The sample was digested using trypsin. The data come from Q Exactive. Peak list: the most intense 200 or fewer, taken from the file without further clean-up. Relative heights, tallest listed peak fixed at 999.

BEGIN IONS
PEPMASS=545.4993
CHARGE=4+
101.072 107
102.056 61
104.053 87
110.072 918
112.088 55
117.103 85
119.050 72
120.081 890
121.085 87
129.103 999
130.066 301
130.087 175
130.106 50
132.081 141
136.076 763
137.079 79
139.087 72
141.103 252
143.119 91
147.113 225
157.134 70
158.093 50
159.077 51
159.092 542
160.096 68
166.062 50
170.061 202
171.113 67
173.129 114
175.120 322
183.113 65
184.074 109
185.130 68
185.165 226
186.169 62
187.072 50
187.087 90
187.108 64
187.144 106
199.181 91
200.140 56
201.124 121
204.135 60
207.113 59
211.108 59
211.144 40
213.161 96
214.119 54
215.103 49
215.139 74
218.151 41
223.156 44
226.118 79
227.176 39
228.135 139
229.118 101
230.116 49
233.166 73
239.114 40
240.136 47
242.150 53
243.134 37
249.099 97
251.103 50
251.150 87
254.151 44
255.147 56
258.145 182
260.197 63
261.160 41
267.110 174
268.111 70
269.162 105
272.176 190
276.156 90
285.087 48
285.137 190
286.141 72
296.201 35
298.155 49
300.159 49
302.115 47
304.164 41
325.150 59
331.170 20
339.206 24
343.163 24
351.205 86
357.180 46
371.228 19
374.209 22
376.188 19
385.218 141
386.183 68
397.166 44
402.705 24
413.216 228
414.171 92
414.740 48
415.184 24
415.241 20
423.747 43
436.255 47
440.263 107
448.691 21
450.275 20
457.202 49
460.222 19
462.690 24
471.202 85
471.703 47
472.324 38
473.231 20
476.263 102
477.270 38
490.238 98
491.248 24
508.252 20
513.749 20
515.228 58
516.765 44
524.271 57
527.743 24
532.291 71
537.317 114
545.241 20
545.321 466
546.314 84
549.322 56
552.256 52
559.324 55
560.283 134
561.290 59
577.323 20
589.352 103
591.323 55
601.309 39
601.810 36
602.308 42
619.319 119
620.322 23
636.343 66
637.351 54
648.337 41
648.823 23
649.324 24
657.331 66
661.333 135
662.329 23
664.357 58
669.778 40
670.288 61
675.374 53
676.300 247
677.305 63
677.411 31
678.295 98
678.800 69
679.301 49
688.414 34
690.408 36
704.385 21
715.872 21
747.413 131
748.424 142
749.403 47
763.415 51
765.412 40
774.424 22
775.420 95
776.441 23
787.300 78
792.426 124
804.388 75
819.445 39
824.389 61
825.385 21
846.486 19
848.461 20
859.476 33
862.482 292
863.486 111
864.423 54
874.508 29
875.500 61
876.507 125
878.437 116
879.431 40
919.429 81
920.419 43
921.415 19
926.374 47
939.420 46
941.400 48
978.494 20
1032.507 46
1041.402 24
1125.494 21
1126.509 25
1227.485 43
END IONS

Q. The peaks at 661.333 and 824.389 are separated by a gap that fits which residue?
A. That is a gap of 163.056, so it matches tyrosine (Y) (residue mass 163.063).

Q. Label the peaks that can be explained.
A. 147.113 -> y1 +K, 276.156 -> y2 +E, 413.216 -> y3 +H, 207.113 -> y3++, 560.283 -> y4 +F, 661.333 -> y5 +T, 331.170 -> y5++, 824.389 -> y6 +Y, 939.420 -> y7 +D, 1125.494 -> y8 +W, 158.093 -> b2++ +KW, 941.400 -> b7, 471.202 -> b7++, 527.743 -> b8++ +L, 678.295 -> b10++ +WD, 129.103 -> y1-H2O, 130.087 -> y1-NH3, 258.145 -> y2-H2O, 130.066 -> y2-NH3++, 298.155 -> b2-NH3, 787.300 -> b6-NH3, 462.690 -> b7-NH3++, 669.778 -> b10-NH3++, 386.183 -> TFH internal, 397.166 -> MQH internal, 515.228 -> TFHE internal, 552.256 -> HLWD internal, 101.072 -> Imm-Q, 102.056 -> Imm-E, 104.053 -> Imm-M, 110.072 -> Imm-H, 120.081 -> Imm-F, 136.076 -> Imm-Y, 159.092 -> Imm-W, 121.085 -> Imm-F M+1, 130.106 -> y1-H2O M+1, 137.079 -> Imm-Y M+1, 160.096 -> Imm-W M+1, 471.703 -> b7++ M+1, 561.290 -> y4 M+1, 678.800 -> b10++ M+1, 679.301 -> b10++ M+2, 825.385 -> y6 M+1

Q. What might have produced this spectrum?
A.
  KWDDMQHLWDYTFHEK - 98%